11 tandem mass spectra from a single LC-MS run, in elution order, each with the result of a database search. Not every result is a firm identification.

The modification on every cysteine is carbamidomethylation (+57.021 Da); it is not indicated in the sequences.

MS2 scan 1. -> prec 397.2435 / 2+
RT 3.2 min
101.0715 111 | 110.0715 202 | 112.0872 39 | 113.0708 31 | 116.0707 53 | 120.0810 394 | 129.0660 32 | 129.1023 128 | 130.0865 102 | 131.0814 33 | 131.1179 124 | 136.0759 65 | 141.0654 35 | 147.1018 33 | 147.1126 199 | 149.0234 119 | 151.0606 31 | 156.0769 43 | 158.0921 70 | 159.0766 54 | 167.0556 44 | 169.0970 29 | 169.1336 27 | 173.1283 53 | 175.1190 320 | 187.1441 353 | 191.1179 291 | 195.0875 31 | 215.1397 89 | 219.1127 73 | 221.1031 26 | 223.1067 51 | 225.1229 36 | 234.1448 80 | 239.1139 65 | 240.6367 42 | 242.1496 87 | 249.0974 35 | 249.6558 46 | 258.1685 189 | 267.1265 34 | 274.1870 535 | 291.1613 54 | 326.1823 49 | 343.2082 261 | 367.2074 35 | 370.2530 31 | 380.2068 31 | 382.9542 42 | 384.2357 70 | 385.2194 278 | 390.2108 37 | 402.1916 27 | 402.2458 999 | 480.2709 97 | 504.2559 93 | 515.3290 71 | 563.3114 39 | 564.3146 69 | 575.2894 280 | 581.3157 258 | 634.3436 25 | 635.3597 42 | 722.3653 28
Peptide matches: unassigned

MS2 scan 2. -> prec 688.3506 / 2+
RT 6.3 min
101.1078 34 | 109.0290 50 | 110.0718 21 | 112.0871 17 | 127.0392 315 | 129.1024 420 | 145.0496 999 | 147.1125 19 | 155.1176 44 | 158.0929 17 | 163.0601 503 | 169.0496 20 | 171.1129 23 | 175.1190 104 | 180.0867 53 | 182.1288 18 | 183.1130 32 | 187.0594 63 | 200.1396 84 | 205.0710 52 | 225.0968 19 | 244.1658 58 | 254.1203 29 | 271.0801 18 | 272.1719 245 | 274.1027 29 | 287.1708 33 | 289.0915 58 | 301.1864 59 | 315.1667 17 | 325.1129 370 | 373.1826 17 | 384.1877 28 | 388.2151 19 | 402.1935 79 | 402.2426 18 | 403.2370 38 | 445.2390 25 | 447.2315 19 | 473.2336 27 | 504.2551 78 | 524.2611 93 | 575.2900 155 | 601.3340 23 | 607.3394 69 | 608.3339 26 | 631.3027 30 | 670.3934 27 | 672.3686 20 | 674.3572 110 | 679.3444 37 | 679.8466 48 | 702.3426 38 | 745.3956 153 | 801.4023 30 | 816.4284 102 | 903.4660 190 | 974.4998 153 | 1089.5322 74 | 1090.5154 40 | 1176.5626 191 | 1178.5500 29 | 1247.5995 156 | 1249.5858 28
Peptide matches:
* KATSGLSGGGAAQDR [90%]
Elemental formula: C54H94N20O22 | Explained intensity: 16% | Backbone bonds with an ion: 7 of 14 | Order not shown by the fragments: L6-G10, A11-D14
Ion assignments: a1 101.1078, imm R-NH3 112.0871, y1-NH3 158.0929, y1 175.1190, b2-H2O 182.1288, b2-NH3 183.1130, b2 200.1396, b3 301.1864, b4 388.2151, b5 445.2390, precursor-H2O^2 679.3444, precursor-H2O^2 13C 679.8466, b10 816.4284, y13 1176.5626, y14 1247.5995

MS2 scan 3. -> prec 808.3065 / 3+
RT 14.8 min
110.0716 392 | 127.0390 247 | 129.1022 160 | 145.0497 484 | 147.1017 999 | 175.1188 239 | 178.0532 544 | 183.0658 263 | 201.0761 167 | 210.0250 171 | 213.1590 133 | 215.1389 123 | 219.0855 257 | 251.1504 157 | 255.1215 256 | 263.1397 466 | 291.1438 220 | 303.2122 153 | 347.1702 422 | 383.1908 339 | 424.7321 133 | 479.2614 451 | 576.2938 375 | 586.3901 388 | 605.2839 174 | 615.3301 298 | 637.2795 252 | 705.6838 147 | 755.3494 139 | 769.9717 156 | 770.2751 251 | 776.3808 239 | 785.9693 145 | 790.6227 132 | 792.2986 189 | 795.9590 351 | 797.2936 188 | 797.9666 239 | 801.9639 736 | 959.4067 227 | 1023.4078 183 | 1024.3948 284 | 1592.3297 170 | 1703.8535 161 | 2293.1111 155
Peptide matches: none found

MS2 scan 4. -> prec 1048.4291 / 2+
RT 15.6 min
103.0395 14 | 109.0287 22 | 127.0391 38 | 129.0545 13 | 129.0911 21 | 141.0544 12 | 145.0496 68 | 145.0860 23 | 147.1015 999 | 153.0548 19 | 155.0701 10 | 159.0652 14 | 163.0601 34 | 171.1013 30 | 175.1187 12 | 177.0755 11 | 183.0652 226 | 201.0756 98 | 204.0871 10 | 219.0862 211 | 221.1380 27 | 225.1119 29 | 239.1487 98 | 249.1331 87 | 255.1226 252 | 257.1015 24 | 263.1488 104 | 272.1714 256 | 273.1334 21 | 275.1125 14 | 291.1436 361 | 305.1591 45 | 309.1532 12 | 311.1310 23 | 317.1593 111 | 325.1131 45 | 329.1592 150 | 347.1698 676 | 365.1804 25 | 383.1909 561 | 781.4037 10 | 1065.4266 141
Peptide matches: none found

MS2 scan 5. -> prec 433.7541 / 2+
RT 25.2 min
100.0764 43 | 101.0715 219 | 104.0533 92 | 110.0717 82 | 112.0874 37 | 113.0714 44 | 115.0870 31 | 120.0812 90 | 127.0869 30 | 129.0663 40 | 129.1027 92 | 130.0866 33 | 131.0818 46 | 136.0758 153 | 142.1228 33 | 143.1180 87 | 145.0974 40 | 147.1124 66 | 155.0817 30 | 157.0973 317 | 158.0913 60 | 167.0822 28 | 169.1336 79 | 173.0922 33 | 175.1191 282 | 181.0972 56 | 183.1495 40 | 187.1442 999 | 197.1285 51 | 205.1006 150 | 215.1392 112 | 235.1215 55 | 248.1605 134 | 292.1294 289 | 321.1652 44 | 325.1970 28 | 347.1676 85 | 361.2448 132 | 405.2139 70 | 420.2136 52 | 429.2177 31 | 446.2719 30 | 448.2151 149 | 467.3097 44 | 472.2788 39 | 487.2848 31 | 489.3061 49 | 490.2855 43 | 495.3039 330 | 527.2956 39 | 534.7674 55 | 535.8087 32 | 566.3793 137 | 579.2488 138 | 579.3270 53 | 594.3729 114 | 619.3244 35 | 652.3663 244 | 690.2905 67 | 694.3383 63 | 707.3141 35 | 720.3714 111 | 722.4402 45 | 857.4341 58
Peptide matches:
* TLYQITK [90%]
Elemental formula: C40H67N9O12 | Explained intensity: 38% | Backbone bonds with an ion: 5 of 6 | Order not shown by the fragments: T1-L2
Ion assignments: imm Q 101.0715, y1-H2O 129.1027, y1-NH3 130.0866, imm Y 136.0758, y1 147.1124, a2 187.1442, b2-H2O 197.1285, b2 215.1392, y2 248.1605, y3 361.2448, internal LYQ 405.2139, y4-NH3 472.2788, y4 489.3061, y5 652.3663

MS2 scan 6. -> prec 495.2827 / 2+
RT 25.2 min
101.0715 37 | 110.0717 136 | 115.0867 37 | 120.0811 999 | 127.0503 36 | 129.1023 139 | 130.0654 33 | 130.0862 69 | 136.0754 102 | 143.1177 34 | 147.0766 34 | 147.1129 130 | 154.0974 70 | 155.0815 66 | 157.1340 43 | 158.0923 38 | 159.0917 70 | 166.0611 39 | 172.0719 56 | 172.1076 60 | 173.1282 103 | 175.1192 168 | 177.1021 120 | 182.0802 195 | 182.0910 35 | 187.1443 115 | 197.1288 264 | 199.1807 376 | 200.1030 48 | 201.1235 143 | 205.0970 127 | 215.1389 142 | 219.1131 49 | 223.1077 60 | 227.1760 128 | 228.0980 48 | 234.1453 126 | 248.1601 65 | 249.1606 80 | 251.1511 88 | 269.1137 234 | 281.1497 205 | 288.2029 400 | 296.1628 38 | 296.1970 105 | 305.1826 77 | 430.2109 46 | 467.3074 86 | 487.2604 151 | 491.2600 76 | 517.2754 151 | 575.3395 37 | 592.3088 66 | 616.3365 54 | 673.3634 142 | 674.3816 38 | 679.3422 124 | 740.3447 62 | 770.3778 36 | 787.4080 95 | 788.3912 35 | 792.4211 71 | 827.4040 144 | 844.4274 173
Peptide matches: none found
A peptide near this m/z would explain some peaks: QALSTWASK [z=2] - y1 147.1129, b2 200.1030, y2 234.1453, y3 305.1826, y4 491.2600, y5 592.3088, y6 679.3422, y7 792.4211

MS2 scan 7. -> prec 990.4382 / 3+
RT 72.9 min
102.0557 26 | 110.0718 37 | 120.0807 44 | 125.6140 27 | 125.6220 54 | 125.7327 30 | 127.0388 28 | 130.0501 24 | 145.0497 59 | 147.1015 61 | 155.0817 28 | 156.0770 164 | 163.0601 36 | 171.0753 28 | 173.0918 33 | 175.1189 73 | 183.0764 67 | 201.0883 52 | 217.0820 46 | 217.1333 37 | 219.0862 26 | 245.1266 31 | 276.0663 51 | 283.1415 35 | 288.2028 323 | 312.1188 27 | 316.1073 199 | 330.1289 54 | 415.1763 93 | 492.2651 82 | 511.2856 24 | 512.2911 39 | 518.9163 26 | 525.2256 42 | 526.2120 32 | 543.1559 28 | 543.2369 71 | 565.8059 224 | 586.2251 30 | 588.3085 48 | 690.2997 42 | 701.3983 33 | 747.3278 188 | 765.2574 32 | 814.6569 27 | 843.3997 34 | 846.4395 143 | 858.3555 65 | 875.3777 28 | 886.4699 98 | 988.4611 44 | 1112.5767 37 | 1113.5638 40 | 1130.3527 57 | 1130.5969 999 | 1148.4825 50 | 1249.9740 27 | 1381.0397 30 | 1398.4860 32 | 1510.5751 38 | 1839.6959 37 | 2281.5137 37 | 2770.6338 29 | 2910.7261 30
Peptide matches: no reliable match

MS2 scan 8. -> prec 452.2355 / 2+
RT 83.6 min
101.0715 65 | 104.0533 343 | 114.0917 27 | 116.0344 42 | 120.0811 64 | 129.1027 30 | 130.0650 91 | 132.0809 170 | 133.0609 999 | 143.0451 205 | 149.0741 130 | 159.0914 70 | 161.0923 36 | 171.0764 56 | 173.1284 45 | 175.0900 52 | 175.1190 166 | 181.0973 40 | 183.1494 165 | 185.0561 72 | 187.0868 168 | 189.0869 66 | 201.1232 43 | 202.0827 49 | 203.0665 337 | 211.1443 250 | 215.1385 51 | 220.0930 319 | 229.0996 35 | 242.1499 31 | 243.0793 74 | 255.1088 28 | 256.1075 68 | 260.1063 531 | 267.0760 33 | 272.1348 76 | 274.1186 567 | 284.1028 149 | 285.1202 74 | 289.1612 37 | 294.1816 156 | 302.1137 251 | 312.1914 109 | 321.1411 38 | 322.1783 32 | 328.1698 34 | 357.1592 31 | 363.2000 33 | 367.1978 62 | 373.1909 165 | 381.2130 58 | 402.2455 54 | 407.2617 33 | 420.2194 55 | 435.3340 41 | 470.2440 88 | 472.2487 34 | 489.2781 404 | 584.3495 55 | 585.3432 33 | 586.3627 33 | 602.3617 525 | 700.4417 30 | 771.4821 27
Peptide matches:
* DWLSLNR [90%]
Elemental formula: C40H62N12O12 | Explained intensity: 29% | Backbone bonds with an ion: 5 of 6 | Order not shown by the fragments: D1-W2
Ion assignments: imm W 159.0914, y1 175.1190, y2-NH3 272.1348, a2 274.1186, b2-H2O 284.1028, y2 289.1612, b2 302.1137, y3 402.2455, y4-NH3 472.2487, y4 489.2781, y5-H2O 584.3495, y5 602.3617

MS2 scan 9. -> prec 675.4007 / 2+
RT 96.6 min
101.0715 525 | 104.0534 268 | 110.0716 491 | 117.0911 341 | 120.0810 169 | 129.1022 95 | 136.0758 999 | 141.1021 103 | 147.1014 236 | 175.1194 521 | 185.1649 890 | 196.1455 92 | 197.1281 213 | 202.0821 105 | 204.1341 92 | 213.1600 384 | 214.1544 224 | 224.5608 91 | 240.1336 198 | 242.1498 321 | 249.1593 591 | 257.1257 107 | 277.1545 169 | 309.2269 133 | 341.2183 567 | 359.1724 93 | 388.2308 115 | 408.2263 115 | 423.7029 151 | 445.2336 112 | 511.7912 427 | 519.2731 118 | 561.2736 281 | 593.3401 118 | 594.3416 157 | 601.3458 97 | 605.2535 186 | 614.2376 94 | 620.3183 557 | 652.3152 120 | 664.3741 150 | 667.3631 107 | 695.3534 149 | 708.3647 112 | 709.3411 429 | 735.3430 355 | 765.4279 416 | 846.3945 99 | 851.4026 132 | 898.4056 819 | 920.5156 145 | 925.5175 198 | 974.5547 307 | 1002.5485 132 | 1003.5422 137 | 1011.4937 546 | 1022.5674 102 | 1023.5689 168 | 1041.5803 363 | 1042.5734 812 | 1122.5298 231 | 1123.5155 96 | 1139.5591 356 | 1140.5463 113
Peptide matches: no peptide assigned
A peptide near this m/z would explain some peaks: VIQLYDTMNVR [z=2] - y1 175.1194, b2 213.1600, b3 341.2183, y3 388.2308, y4 519.2731, y5 620.3183, y6 735.3430, y7 898.4056, y8 1011.4937, y9 1139.5591

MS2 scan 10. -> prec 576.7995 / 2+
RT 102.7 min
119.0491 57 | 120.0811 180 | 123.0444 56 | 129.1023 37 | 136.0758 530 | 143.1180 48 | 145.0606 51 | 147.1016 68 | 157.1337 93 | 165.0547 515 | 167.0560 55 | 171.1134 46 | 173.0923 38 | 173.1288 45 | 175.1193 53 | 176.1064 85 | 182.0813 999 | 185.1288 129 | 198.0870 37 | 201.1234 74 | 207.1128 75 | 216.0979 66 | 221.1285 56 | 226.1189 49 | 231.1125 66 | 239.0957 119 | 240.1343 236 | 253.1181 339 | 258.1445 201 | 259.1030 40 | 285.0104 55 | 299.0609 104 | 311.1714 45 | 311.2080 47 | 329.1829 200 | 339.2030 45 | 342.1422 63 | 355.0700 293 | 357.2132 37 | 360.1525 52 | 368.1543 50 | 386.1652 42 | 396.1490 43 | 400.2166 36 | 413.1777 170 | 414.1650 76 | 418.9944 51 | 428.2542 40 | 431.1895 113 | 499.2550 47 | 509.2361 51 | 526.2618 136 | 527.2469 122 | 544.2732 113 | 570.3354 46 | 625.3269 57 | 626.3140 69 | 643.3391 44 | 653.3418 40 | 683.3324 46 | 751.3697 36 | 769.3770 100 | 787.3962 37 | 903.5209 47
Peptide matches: unknown

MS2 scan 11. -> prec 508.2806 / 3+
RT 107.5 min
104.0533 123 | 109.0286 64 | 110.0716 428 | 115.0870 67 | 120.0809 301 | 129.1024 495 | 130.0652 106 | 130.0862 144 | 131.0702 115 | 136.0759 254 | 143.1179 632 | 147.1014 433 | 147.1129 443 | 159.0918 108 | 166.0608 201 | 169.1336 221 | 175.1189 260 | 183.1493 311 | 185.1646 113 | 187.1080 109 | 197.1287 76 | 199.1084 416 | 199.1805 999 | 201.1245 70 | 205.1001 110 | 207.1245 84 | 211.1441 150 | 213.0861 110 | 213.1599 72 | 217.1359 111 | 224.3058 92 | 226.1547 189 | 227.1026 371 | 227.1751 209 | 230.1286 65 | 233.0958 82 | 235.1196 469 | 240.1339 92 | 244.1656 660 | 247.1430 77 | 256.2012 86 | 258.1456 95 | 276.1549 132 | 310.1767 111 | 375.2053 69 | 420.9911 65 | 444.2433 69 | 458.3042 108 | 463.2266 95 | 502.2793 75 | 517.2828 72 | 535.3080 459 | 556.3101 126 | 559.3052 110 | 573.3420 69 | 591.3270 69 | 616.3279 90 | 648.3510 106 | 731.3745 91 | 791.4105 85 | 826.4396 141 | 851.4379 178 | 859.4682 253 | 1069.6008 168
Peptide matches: no confident match
A peptide near this m/z would explain some peaks: LLPEPIKDVAAMPK [z=3] - y1 147.1129, b2 227.1751, y2 244.1656, y3 375.2053, y5 517.2828, y7 731.3745, y8 859.4682, y10 1069.6008

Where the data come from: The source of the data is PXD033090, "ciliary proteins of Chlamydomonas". Sample organism: Chlamydomonas reinhardtii. Experimental condition: strain: 21gr (CC-1690, mt+); genotype: wild type; material: cilia. The peptides result from digestion with trypsin. The mass spectrometer used was Q Exactive HF, with HCD as the fragmentation method.